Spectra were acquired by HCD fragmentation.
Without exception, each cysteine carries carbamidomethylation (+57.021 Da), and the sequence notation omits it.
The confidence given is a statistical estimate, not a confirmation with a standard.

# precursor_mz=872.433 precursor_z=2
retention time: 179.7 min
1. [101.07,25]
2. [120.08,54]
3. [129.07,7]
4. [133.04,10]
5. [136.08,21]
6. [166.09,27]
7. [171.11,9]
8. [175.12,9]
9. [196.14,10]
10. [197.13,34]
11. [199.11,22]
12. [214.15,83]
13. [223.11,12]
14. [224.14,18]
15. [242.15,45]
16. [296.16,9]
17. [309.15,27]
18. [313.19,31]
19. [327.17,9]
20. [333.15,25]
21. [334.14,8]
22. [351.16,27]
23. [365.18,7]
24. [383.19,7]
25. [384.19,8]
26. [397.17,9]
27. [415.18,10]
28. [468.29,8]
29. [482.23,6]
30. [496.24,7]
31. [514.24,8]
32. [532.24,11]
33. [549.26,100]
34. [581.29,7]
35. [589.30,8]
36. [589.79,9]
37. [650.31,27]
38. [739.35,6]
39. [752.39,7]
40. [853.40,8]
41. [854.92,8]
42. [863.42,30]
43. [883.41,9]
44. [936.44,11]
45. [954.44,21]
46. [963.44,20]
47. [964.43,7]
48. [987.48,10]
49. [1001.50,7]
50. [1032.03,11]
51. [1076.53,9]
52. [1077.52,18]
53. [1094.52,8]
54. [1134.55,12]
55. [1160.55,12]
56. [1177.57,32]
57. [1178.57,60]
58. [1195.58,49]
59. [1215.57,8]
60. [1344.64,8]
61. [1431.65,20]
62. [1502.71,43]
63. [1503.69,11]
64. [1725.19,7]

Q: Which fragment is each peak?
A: 166.09 y1; 223.11 y2; 351.16 y3; 549.26 y5; 650.31 y6; 987.48 y9; 1344.64 y12; 1502.71 y14; 242.15 b2; 313.19 b3; 1195.58 b11; 333.15 y3-H2O; 334.14 y3-NH3; 532.24 y5-NH3; 224.14 b2-H2O; 296.16 b3-NH3; 383.19 b4-NH3; 963.44 b9-H2O; 964.43 b9-NH3; 482.23 b9-H2O^2+; 1076.53 b10-H2O; 1077.52 b10-NH3; 1177.57 b11-H2O; 1178.57 b11-NH3; 589.30 b11-H2O^2+; 589.79 b11-NH3^2+; 101.07 a1; 214.15 a2; 863.42 precursor-H2O^2+; 171.11 int(TP-CO); 199.11 int(TP); 309.15 int(PTQ-H2O); 327.17 int(PTQ); 384.19 int(PTQG); 120.08 imm F

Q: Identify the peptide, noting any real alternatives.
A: QLASEDISHITPTQGF [99%]

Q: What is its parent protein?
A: ADP-ribosylation factor-like protein 3 (ARL3, P36405), residues 36 to 51.

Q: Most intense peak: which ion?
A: The identity of the m/z 549.26 peak is y5: the last 5 residues (PTQGF), charge 1+.

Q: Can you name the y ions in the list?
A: y1, y2, y3, y5, y6, y9, y12 and y14.

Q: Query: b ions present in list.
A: b2, b3 and b11.